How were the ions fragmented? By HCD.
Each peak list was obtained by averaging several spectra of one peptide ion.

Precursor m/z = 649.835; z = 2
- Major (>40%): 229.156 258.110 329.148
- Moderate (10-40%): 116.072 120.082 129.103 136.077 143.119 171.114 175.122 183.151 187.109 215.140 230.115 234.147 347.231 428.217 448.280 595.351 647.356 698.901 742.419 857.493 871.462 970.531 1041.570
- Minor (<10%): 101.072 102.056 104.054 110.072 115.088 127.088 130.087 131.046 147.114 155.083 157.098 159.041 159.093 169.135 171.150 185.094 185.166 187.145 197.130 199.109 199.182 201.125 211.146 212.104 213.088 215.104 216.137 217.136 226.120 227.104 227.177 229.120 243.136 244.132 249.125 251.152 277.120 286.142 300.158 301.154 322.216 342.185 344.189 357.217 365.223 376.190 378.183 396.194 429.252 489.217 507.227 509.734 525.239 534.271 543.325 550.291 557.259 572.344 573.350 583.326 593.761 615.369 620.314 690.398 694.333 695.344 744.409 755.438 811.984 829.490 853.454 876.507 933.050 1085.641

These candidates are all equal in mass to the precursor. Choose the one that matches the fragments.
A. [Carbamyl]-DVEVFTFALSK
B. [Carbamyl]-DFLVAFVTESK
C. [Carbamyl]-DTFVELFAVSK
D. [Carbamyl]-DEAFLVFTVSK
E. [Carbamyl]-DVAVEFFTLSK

E, peptide [Carbamyl]-DVAVEFFTLSK. Matched b and y ions: 6 for A, 3 for B, 3 for C, 3 for D and 14 for E.

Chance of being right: 99%
Annotated peaks: 258.110 -> b2, 329.148 -> b3, 871.462 -> y7, 970.531 -> y8, 742.419 -> y6, 120.082 -> F immonium, 234.147 -> y2, 448.280 -> y4, 1041.570 -> y9, 230.115 -> a2, 215.140 -> internal TL, 428.217 -> b4, 129.103 -> y1-H2O, 171.114 -> internal VA, 143.119 -> internal VA-CO, 347.231 -> y3, 595.351 -> y5, 102.056 -> E immonium, 147.114 -> y1, 130.087 -> y1-NH3, 159.041 -> b1, 201.125 -> internal LS, 229.120 -> internal VE, 197.130 -> internal TL-H2O, 853.454 -> y7-H2O, 557.259 -> b5, 300.158 -> internal AVE, 378.183 -> internal FFT-H2O, 131.046 -> a1, 396.194 -> internal FFT, 376.190 -> internal VEF, 277.120 -> internal EF, 249.125 -> internal FT, 301.154 -> a3, 187.145 -> internal TL-CO, 525.239 -> internal EFFT, 216.137 -> y2-H2O